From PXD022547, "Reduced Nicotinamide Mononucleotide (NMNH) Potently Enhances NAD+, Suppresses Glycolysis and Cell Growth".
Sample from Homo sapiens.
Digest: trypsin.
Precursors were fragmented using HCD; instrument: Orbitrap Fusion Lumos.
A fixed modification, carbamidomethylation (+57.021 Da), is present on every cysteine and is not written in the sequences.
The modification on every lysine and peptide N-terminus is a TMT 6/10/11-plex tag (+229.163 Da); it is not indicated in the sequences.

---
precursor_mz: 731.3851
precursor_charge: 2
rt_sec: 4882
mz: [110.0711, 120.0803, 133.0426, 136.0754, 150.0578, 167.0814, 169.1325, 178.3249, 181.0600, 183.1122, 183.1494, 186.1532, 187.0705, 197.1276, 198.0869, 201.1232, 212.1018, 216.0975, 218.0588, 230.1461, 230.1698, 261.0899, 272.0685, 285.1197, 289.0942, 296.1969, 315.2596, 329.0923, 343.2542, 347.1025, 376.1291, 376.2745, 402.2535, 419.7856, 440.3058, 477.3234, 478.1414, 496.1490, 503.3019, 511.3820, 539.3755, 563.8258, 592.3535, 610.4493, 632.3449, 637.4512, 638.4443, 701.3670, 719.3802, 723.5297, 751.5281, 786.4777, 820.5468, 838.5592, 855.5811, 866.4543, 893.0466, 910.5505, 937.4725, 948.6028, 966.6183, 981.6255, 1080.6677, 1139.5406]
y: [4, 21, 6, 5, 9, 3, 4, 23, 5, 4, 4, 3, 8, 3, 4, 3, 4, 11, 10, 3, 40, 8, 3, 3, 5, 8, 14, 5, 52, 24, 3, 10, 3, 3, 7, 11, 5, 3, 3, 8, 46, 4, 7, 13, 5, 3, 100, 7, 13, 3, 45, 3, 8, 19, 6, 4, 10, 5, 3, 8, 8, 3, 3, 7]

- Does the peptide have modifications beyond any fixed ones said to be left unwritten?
  The answer is no.

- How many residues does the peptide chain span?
  It has 11 residues.

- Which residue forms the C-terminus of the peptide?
  Methionine, M.

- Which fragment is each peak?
  133.0426: immonium C(cam)
150.0578: y1
169.1325: int. PV-CO
183.1122: int. IS-H2O
187.0705: int. GE
197.1276: int. PV
198.0869: int. SQ-H2O
201.1232: int. IS
216.0975: int. SQ
218.0588: int. CG
230.1698: whole tag
261.0899: y2-H2O
289.0942: int. QC
296.1969: int. PVV
315.2596: a1
329.0923: int. CGE-H2O
343.2542: b1
347.1025: int. CGE
376.1291: int. SQC
440.3058: b2
478.1414: y4-H2O
496.1490: y4
511.3820: a3
539.3755: b3
610.4493: a4
638.4443: b4
723.5297: a5
751.5281: b5
820.5468: b6-H2O
838.5592: b6
948.6028: b7-H2O
966.6183: b7

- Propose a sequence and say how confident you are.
  LPVVISQCGEM
Confidence: 99%
Likely co-fragmented peptide: TATESFASDPILYRPVAVALDTK, charge 4, m/z 731.66; its peaks: y1 376.2745, b2 402.2535, y2 477.3234, b3 503.3019, y3 592.3535, b4 632.3449, b5 719.3802, b9 1139.5406